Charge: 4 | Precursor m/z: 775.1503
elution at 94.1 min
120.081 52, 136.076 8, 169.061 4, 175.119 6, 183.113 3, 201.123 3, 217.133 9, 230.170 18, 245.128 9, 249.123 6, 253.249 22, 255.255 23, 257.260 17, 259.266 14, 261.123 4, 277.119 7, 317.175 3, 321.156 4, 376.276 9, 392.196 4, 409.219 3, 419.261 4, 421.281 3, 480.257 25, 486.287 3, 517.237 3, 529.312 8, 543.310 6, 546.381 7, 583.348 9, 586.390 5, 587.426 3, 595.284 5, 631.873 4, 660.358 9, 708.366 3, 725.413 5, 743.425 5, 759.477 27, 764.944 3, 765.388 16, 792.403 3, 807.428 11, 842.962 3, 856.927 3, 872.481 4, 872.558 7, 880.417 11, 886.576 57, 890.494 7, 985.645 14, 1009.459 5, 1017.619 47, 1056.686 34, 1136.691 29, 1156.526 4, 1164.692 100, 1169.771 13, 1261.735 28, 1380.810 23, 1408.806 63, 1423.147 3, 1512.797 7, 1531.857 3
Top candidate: [TMT6plex]-K[TMT6plex]IADMFPFFEGTVFEN[Deamidated]GIDAAYR (high)
Modified residues: a TMT 6/10/11-plex tag on the N-terminus, a TMT 6/10/11-plex tag on K1 and deamidation on N16
Formula: C139[13C]8H215N29[15N]2O40S
Mass error: +1.6 ppm
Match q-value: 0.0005
Ions assigned: imm F 120.081, imm Y 136.076, y1 175.119, int TV-H2O 183.113, int TV 201.123, int FP-CO 217.133, cleaved tag 230.170, int FP 245.128, int FE-CO 249.123, int FE 277.119, y2-NH3 321.156, y3-NH3 392.196, y3 409.219, y4 480.257, b1 587.426, y5 595.284, y6 708.366, y7 765.388, b10²⁺ 842.962, y8 880.417, b4 886.576, y9 1009.459, b5 1017.619, a6 1136.691, y10 1156.526, b6 1164.692, b7 1261.735, a8 1380.810, b8 1408.806

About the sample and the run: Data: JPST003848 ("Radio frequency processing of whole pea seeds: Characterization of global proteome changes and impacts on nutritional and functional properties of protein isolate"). Taxon: Lathyrus oleraceus subsp. oleraceus. Recorded for this sample: material: seed protein isolate. Proteins were proteolysed with trypsin. Spectra were acquired on Q Exactive.